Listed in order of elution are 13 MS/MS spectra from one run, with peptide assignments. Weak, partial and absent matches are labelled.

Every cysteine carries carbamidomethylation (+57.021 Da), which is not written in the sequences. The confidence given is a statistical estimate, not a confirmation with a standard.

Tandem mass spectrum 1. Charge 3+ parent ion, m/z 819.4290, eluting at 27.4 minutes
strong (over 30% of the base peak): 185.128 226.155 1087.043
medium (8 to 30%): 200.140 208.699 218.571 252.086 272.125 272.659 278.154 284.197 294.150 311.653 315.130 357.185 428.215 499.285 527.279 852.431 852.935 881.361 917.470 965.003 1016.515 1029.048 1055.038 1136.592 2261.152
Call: ALVDGAPKPLKEGVAKEEAEEM[Oxidation]K as its M+1 isotope (0.90)
What each peak is:
294.150 → y2+
881.361 → y7+
852.431 → y15++
965.003 → y17++
1029.048 → y19++
185.128 → b2+
284.197 → b3+
527.279 → b6+
499.285 → a6+
272.125 → int VDG
852.935 → y15++ isotope

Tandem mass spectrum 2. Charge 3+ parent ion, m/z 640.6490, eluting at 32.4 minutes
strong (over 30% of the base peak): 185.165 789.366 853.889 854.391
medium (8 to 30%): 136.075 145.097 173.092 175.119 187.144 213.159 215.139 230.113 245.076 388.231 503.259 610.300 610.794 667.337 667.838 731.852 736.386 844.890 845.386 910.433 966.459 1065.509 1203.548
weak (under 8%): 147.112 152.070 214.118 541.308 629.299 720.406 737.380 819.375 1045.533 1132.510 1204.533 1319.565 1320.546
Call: VLEDEIANFNRDDNVR as its M+1 isotope (0.99)
What each peak is:
175.119 → y1+
388.231 → y3+
503.259 → y4+
610.794 → y10++
667.337 → y11++
731.852 → y12++
789.366 → y13++
853.889 → y14++
910.433 → y15++
213.159 → b2+
1132.510 → y9-NH3+
1203.548 → y10-NH3+
844.890 → y14-H2O++
845.386 → y14-NH3++
185.165 → a2+
214.118 → int NV
245.076 → int ED
667.838 → y11++ isotope
854.391 → y14++ isotope

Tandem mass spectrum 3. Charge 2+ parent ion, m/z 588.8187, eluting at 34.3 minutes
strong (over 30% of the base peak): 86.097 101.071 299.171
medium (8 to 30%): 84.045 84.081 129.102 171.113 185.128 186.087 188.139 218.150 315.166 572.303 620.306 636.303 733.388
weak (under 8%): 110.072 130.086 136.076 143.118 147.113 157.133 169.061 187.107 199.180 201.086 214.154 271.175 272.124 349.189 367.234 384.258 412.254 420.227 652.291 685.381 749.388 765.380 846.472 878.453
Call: none found

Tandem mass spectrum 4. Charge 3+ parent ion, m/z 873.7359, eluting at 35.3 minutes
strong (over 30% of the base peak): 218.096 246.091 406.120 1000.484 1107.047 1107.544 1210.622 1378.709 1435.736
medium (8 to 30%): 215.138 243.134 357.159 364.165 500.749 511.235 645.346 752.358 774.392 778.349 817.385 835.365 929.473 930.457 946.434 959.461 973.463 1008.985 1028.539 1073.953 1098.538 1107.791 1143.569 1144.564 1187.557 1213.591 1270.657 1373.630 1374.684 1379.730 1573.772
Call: NMCPVASN[Deamidated]GNHGPAPIPEEGQWVR as its M+1 isotope (0.80); alternatively NMCPVASNGN[Deamidated]HGPAPIPEEGQWVR as its M+1 isotope (0.10)
What each peak is, taking the likeliest candidate:
645.346 → y5+
774.392 → y6+
1000.484 → y8+
500.749 → y8++
1210.622 → y10+
1378.709 → y12+
1435.736 → y13+
973.463 → y18++
1008.985 → y19++
1107.047 → y21++
246.091 → b2+
406.120 → b3+
1098.538 → y21-NH3++
218.096 → a2+
357.159 → int CPV
1107.544 → y21++ isotope

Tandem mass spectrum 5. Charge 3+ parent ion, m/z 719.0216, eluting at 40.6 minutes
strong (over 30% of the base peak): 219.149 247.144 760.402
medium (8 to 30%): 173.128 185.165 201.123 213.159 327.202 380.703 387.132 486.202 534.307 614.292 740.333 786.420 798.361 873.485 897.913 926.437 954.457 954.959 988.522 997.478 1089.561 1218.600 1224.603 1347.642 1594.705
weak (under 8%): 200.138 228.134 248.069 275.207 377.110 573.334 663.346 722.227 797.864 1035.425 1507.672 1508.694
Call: FVLSLSCEETDIPECVKK as its M+1 isotope (0.99)
What each peak is:
275.207 → y2+
534.307 → y4+
663.346 → y5+
760.402 → y6+
380.703 → y6++
873.485 → y7+
1089.561 → y9+
1218.600 → y10+
1347.642 → y11+
1507.672 → y12+
1594.705 → y13+
797.864 → y13++
897.913 → y15++
954.457 → y16++
247.144 → b2+
219.149 → a2+
173.128 → int LS-CO
185.165 → int VL-CO
201.123 → int LS
213.159 → int VL
248.069 → int SC
377.110 → int SCE
387.132 → int PEC
486.202 → int PECV
614.292 → int PECVK
798.361 → y13++ isotope
954.959 → y16++ isotope

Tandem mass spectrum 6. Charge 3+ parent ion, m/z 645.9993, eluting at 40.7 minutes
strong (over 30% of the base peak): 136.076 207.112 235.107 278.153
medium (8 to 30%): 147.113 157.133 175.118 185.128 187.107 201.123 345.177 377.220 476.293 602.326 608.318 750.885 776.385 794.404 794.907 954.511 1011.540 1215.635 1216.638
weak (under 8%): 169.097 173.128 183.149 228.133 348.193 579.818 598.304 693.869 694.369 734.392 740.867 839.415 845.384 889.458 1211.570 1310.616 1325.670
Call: YALSN[Deamidated]GLGFGGHNAVVVMK as its M+1 isotope (0.90)
What each peak is:
147.113 → y1+
278.153 → y2+
377.220 → y3+
476.293 → y4+
954.511 → y9+
1011.540 → y10+
579.818 → y11++
1215.635 → y12+
608.318 → y12++
750.885 → y15++
794.404 → y16++
235.107 → b2+
348.193 → b3+
207.112 → a2+
157.133 → int AL-CO
173.128 → int LS-CO
185.128 → int AL
201.123 → int LS
228.133 → int GLG
136.076 → immonium Y
794.907 → y16++ isotope
1216.638 → y12+ isotope

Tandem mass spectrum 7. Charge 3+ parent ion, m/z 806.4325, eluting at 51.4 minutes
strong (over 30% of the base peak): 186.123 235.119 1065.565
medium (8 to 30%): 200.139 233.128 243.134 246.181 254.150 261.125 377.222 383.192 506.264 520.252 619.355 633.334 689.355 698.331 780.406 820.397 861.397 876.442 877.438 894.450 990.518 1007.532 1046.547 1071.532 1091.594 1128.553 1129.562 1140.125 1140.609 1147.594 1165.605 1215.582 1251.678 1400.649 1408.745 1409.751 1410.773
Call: HPGVEIFNLGTGKPYSVLEMVK as its M+2 isotope (0.99)
What each peak is:
246.181 → y2+
377.222 → y3+
506.264 → y4+
619.355 → y5+
1065.565 → y9+
1408.745 → y13+
235.119 → b2+
520.252 → b5+
633.334 → b6+
780.406 → b7+
894.450 → b8+
1007.532 → b9+
1165.605 → b11+
876.442 → b8-H2O+
1046.547 → b10-H2O+
1147.594 → b11-H2O+
186.123 → int GK
233.128 → int PY-CO
243.134 → int EI
254.150 → int PGV
261.125 → int PY
383.192 → int PGVE
689.355 → int PYSVLE
877.438 → b8-H2O+ isotope
1409.751 → y13+ isotope

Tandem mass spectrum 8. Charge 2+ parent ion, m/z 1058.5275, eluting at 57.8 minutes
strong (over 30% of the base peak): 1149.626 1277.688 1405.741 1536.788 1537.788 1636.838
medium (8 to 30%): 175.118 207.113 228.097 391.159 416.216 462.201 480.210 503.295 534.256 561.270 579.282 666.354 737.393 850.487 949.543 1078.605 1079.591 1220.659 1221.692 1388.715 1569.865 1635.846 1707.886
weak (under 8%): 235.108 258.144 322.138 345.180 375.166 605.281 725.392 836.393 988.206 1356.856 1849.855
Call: YASSAVMQGAAEVIAYGTAVR as its M+1 isotope (0.90)
What each peak is:
175.118 → y1+
503.295 → y5+
666.354 → y6+
737.393 → y7+
850.487 → y8+
949.543 → y9+
1078.605 → y10+
1149.626 → y11+
1220.659 → y12+
1277.688 → y13+
1405.741 → y14+
1536.788 → y15+
1635.846 → y16+
235.108 → b2+
322.138 → b3+
480.210 → b5+
579.282 → b6+
1388.715 → y14-NH3+
391.159 → b4-H2O+
462.201 → b5-H2O+
561.270 → b6-H2O+
207.113 → a2+
258.144 → int SAV
1537.788 → y15+ isotope
1636.838 → y16+ isotope

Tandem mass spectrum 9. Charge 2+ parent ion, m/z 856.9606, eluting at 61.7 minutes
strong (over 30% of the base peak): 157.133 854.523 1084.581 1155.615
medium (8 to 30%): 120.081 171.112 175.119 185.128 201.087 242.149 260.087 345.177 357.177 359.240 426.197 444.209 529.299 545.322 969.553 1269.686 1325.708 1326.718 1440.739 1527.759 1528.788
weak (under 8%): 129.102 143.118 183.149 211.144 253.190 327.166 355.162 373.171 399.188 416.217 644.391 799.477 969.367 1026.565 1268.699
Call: ALSDGLADDPLVWALR as its M+1 isotope (0.99)
What each peak is:
175.119 → y1+
359.240 → y3+
545.322 → y4+
644.391 → y5+
854.523 → y7+
969.553 → y8+
1084.581 → y9+
1155.615 → y10+
1268.699 → y11+
1325.708 → y12+
1440.739 → y13+
185.128 → b2+
444.209 → b5+
426.197 → b5-H2O+
157.133 → a2+
416.217 → a5+
143.118 → int GL-CO
171.112 → int GL
183.149 → int PL-CO
211.144 → int PL
242.149 → int GLA
260.087 → int SDG
357.177 → int DGLA
373.171 → int LSDG
1326.718 → y12+ isotope

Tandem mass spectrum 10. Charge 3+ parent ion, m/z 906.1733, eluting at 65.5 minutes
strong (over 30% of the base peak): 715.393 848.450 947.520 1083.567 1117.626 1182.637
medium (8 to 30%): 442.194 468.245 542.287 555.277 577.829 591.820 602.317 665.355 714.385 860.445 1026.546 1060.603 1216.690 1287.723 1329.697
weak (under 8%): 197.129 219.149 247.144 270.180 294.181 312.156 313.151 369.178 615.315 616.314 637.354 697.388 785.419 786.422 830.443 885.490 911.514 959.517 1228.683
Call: TGTDKVLPVDGVFVAVGIVPNTELFK as its M+1 isotope (0.99)
What each peak is:
294.181 → y2+
637.354 → y5+
848.450 → y7+
947.520 → y8+
1060.603 → y9+
1117.626 → y10+
1216.690 → y11+
1287.723 → y12+
1228.683 → y23++
602.317 → b6+
715.393 → b7+
911.514 → b9+
1026.546 → b10+
1083.567 → b11+
542.287 → b11++
1182.637 → b12+
591.820 → b12++
1329.697 → b13+
665.355 → b13++
830.443 → y7-H2O+
697.388 → b7-H2O+
197.129 → int PV
219.149 → int VF-CO
247.144 → int VF
270.180 → int VAV
312.156 → int PVD
313.151 → int PNT
369.178 → int PVDG
442.194 → int PNTE
468.245 → int PVDGV
555.277 → int PNTEL
615.315 → int PVDGVF
616.314 → int PVDGVF isotope

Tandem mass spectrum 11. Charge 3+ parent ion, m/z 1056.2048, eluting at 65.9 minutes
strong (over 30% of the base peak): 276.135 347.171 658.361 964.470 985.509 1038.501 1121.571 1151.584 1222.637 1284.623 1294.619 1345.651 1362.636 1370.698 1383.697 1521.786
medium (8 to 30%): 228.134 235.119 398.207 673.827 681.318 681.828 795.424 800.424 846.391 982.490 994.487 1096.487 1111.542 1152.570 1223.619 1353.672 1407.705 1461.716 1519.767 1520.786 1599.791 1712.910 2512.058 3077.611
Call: KDLGMIAATYGYVYVAQVAIGADKNQFMK as its M+1 isotope (0.55); alternatively KDLGMIAATYGYVYVAQ[Deamidated]VAIGADKNQFMK (0.35)
The 1 Da shift has two readings: isotope or deamidation.
What each peak is, taking the likeliest candidate:
795.424 → y6+
398.207 → y6++
1038.501 → y9+
1151.584 → y10+
1222.637 → y11+
1520.786 → y14+
658.361 → b6+
800.424 → b8+
1121.571 → b11+
1284.623 → b12+
1383.697 → b13+
964.470 → y8-NH3+
1521.786 → y14+ isotope

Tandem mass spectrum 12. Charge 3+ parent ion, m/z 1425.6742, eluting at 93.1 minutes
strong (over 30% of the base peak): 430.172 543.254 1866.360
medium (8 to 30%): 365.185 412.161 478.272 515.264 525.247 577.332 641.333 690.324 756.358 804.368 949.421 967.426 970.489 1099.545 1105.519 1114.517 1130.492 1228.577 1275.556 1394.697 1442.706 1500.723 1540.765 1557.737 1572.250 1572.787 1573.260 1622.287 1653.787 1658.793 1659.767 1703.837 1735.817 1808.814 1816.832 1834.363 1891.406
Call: EYHLFNYYGSPDADRITIAMGSITDTIEETIDYLM[Oxidation]AK as its M+2 isotope (0.90)
What each peak is:
365.185 → y3+
478.272 → y4+
641.333 → y5+
756.358 → y6+
970.489 → y8+
1099.545 → y9+
1228.577 → y10+
1442.706 → y12+
1557.737 → y13+
1658.793 → y14+
1572.250 → y29++
1653.787 → y30++
430.172 → b3+
543.254 → b4+
690.324 → b5+
804.368 → b6+
967.426 → b7+
1130.492 → b8+
1816.832 → b32++
577.332 → y5-CH4SO+
412.161 → b3-H2O+
525.247 → b4-H2O+
949.421 → b7-H2O+
1105.519 → b19-NH3++
515.264 → a4+

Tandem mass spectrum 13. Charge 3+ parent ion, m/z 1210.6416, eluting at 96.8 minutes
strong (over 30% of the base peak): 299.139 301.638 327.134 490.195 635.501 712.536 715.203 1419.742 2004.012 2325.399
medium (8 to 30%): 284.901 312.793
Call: YYYVPETALVEALLGALNDLPNADALGIVGHDLK as its M+2 isotope (0.55); alternatively YYYVPETALVEALLGALN[Deamidated]DLPNADALGIVGHDLK as its M+1 isotope (0.05)
The 1 Da shift has two readings: isotope or deamidation.
What each peak is, taking the likeliest candidate:
1419.742 → y14+
327.134 → b2+
490.195 → b3+
299.139 → a2+

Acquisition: Species listed for the study: Anaerostipes caccae and Pseudoramibacter alactolyticus. The peptides result from digestion with trypsin. The fragmentation method was HCD, and the measurements were made on Q Exactive.